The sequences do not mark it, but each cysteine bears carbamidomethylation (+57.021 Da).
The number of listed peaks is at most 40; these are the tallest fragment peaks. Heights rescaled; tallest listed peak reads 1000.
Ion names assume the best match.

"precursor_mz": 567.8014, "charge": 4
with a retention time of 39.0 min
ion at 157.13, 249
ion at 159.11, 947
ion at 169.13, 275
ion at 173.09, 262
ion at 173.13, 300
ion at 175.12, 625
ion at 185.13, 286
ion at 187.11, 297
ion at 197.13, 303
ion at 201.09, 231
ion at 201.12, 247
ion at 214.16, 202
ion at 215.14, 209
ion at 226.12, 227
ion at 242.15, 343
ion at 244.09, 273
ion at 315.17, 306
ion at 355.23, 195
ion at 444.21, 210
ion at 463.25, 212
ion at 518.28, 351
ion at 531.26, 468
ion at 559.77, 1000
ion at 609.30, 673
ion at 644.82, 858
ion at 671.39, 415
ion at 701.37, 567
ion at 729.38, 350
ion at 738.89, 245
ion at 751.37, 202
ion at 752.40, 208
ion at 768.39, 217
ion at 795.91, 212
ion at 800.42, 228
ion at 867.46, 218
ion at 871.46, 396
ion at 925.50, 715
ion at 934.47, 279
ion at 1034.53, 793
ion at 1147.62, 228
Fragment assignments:
559.77 y10^2+
644.82 y12^2+
609.30 y11^2+
175.12 y1
701.37 y13^2+
531.26 y9^2+
800.42 y15^2+
867.46 b8
768.39 b7
751.37 b7-NH3
Assignment: EKPQEGVVLAVGPGRFENGER
Confidence: probable, 90%
Other possibilities: none in contention
Explained intensity: 34%
Bond coverage: 8 of 20
Species: Streptomyces peucetius
Neutral mass: 2267.176 Da
Likely interfering peptide: LSGGELIYAEGPDKVR (3+), giving b2 201.12, b4 315.17, b5 444.21, y6 671.39, y8 871.46, y9 1034.53

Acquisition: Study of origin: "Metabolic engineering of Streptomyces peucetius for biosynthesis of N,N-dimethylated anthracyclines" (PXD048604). The sample under study is from Streptomyces peucetius subsp. caesius. Cleaved with trypsin. Acquired on Q Exactive HF with HCD.